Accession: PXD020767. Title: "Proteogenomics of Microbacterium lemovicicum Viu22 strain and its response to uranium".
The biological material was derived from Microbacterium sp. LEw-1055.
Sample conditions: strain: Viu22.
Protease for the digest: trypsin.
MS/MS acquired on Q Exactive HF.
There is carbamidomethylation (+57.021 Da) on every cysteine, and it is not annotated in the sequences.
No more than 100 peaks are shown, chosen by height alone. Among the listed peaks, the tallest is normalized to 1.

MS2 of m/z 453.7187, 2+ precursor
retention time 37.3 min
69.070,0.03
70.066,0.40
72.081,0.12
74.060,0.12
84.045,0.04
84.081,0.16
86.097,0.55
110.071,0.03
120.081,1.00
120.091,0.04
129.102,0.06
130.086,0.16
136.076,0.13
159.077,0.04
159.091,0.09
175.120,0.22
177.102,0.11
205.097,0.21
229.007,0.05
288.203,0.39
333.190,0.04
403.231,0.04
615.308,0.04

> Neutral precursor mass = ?
905.423 Da, which is the difference m/z − 1.00728 multiplied by 2.

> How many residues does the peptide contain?
Peptide length = 8 residues.

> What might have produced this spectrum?
FGSPDDLR, probability 99%

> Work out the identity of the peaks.
120.081 → imm. F
86.097 → imm. L/I
70.066 → imm. P
288.203 → y2+
175.120 → y1+
205.097 → b2+
177.102 → a2+
615.308 → y5+
403.231 → y3+

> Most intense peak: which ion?
It is imm. F at m/z 120.081: the immonium ion of phenylalanine.

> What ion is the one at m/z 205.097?
m/z 205.097 is identified as b2+, representing the first 2 residues (FG), charge 1+.

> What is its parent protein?
1,4-alpha-glucan branching protein GlgB (glgB, A0ACD4B1G8, Microbacterium maritypicum), residues 313 to 320 (other genes whose proteins hold it: 1).